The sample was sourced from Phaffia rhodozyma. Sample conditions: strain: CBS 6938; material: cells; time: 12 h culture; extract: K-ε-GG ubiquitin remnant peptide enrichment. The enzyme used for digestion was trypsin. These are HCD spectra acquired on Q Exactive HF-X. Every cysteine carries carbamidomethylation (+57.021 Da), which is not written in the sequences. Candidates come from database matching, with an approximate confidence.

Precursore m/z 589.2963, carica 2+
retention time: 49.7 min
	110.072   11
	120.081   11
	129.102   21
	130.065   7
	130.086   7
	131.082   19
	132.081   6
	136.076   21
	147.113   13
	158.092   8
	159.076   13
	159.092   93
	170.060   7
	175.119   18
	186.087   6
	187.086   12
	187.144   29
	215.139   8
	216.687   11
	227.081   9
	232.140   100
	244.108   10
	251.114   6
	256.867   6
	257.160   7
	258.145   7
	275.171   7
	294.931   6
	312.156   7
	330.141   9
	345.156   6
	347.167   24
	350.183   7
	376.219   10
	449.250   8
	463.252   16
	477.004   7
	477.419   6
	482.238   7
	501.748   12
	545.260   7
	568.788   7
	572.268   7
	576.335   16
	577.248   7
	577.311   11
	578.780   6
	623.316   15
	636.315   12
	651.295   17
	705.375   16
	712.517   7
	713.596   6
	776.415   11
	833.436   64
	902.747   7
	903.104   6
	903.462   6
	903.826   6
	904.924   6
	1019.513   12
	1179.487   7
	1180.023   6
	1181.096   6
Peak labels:
m/z 129.102: y1-H2O
m/z 130.086: y1-NH3
m/z 131.082: a2
m/z 147.113: y1
m/z 159.076: b2
m/z 159.092: immonium W
m/z 257.160: y2-H2O
m/z 258.145: y2-NH3
m/z 275.171: y2
m/z 345.156: b3
m/z 376.219: y3
m/z 463.252: y4
m/z 501.748: y9-NH3++
m/z 576.335: y5
m/z 705.375: y6
m/z 776.415: y7
m/z 833.436: y8
m/z 1019.513: y9
Proposed sequence: SAWGAELSTQK
Est. probability: 99%
Modifications: none
Molecular formula: C51H80N14O18
Calculated mass: 1176.5775 Da
Precursor error: +0.5 ppm
Share of listed intensity explained: 40%
Backbone bonds with an ion: 9 of 10
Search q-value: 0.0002
Protein match: 26S proteasome regulatory subunit RPN1 (A0A0F7SQA7)
Neutral mass: 1176.578 Da